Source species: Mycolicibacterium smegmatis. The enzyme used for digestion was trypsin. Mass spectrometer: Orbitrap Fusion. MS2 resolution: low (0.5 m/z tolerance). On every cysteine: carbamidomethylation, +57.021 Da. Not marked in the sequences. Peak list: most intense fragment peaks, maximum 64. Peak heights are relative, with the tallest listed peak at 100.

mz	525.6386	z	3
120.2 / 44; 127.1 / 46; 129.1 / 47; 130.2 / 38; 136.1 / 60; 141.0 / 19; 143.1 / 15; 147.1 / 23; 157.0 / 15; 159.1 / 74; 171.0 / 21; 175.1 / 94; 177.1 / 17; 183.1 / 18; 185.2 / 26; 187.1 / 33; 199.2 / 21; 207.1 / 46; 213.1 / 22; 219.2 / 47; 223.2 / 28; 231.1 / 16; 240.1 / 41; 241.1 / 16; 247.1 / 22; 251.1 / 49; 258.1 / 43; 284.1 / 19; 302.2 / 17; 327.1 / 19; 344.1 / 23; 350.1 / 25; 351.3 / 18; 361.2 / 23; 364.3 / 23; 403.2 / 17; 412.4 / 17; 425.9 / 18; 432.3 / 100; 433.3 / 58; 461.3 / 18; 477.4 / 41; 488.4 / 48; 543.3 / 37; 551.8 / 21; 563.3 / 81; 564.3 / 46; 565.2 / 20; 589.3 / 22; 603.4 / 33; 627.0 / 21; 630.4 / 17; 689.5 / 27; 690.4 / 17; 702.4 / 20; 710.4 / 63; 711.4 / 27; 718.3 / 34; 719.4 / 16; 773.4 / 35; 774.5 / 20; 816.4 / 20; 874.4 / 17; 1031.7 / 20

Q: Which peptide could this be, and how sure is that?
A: HLIIPDLGLDGQKR
Confidence: near certain, 99%
Competing matches: none in contention

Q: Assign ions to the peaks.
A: 175.1 y_1, 488.4 y_4, 603.4 y_5, 302.2 y_5 2+, 773.4 y_7, 251.1 b_2, 364.3 b_3, 477.4 b_4, 689.5 b_6, 223.2 a_2, 774.5 y_7 M+1

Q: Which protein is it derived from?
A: Probable adenylyltransferase/sulfurtransferase MoeZ (MSMEG_1937, A0QTR5), residues 30 to 43; number of other genes with the same peptide: 1.